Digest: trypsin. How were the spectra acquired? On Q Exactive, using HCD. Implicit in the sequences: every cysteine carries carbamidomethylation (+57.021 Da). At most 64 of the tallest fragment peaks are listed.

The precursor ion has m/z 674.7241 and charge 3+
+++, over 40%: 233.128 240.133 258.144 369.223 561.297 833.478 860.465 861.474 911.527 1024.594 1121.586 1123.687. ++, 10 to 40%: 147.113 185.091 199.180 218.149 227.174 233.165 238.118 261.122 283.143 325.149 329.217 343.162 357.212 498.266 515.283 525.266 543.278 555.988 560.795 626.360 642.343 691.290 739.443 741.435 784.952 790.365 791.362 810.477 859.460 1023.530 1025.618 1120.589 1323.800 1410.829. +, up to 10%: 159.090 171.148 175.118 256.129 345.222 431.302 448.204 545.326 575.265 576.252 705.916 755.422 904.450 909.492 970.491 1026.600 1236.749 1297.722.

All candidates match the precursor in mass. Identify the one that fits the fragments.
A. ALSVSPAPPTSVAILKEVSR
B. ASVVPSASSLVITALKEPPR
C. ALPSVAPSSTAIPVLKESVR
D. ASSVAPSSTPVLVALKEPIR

Best fit: B
Totals of matched b and y ions: 2 for A, 16 for B, 1 for C and 1 for D.

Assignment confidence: 0.99
Ions assigned:
m/z 175.118: y1
m/z 238.118: int(PSA-H2O)
m/z 240.133: b3-H2O
m/z 256.129: int(PSA)
m/z 258.144: b3
m/z 329.217: a4
m/z 343.162: int(PSAS)
m/z 357.212: b4
m/z 369.223: y3
m/z 498.266: y4
m/z 543.278: int(PSASSL)
m/z 626.360: y5
m/z 705.916: y13^2
m/z 739.443: y6
m/z 741.435: y14^2
m/z 784.952: y15^2
m/z 810.477: y7
m/z 833.478: y16^2
m/z 911.527: y8
m/z 1123.687: y10
m/z 1323.800: y12
m/z 1410.829: y13